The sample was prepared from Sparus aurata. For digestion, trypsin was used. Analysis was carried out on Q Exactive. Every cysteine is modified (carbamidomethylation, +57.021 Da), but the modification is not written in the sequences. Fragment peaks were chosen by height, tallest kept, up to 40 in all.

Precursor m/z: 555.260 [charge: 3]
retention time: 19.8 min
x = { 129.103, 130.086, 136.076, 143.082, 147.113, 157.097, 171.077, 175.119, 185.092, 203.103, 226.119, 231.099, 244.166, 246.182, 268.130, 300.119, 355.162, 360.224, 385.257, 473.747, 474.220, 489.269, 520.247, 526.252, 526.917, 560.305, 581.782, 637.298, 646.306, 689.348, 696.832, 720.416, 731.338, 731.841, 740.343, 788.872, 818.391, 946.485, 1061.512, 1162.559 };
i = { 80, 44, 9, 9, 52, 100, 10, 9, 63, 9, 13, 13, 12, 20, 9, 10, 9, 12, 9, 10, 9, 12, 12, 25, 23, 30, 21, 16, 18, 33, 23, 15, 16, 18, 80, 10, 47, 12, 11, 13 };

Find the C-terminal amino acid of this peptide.
Lysine, i.e. K.

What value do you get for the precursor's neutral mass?
The calculation (m/z − 1.00728) × 3 returns 1662.758 Da.

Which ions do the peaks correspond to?
147.11  y(1)
246.18  y(2)
360.22  y(3)
489.27  y(4)
560.31  y(5)
689.35  y(6)
818.39  y(7)
946.49  y(8)
473.75  y(8)(2+)
1061.51  y(9)
1162.56  y(10)
581.78  y(10)(2+)
646.31  y(11)(2+)
696.83  y(12)(2+)
740.34  y(13)(2+)
788.87  y(14)(2+)
526.25  y(14)(3+)
185.09  b(2)
129.10  y(1)-18
130.09  y(1)-17
637.30  y(11)-18(2+)
731.34  y(13)-18(2+)
355.16  b(4)-18
157.10  a(2)
203.10  int(TE-28)
231.10  int(TE)
474.22  int(ETDK)
731.84  y(13)-18(2+) iso1

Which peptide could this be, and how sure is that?
1. SPSTETDKEEAENVK [0.99]